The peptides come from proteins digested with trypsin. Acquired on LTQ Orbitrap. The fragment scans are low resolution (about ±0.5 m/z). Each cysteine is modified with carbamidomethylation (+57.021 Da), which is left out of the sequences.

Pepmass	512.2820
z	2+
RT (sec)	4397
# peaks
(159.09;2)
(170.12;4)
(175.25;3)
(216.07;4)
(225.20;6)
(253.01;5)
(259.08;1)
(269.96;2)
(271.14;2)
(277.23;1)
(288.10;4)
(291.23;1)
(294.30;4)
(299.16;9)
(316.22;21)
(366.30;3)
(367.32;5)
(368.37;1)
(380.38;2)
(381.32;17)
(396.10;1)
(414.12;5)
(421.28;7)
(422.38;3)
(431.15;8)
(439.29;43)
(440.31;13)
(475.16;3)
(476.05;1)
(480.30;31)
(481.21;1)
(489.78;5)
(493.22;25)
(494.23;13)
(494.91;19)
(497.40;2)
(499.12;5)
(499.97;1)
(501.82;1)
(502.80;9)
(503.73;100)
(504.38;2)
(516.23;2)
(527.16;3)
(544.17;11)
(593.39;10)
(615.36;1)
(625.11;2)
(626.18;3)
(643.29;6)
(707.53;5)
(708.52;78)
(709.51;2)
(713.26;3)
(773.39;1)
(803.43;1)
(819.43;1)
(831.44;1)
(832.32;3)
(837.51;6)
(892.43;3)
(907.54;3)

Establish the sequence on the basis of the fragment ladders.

In neutral form, the 2+ precursor at m/z 512.2820 has a mass of 1022.549 Da.

The y series goes from the C-terminus, and its starting value is water plus a proton (19.018):
y2 294.30: +275.28 = a gap that fits C(+57.02) + D, or F + K/Q, or K/Q + M(+15.99) (order open)
y3 381.32: +87.02 = S
y4 480.30: +98.98 = V
y5 593.39: +113.09 = L/I
y6 708.52: +115.13 = D
y7 837.51: +128.99 = E
Delta (MH+ - last y): 186.05 = W

b ladder, read from the N-terminal end, beginning with a proton (1.007):
b2 316.22: +315.21 = a gap that fits E + W (order open)
b3 431.15: +114.93 = D
b4 544.17: +113.02 = L/I
b5 643.29: +99.12 = V
From the last b ion to the whole peptide (MH+, less water): 362.26 = unidentified residues

The steps fix WEDLVS<gap 275.28>, where a mass stands for residues that they leave open. Mass does not tell L from I, so L stands for either.

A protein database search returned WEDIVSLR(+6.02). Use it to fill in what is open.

275.28 Da is LR(+6.02), whose residues add up to 275.205.
Whole peptide: calculated 1022.549 Da, measured 1022.549.

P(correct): 0.99
Peak identities: y2 +LR(+6.02) 294.30 | y3 +S 381.32 | y4 +V 480.30 | y5 +I 593.39 | y6 +D 708.52 | y7 +E 837.51 | b2 +WE 316.22 | b3 +D 431.15 | b4 +I 544.17 | b5 +V 643.29 | b3-NH3 414.12 | a2 288.10 | precursor-H2O++ 503.73 | y4 isotope 481.21 | y6 isotope 709.51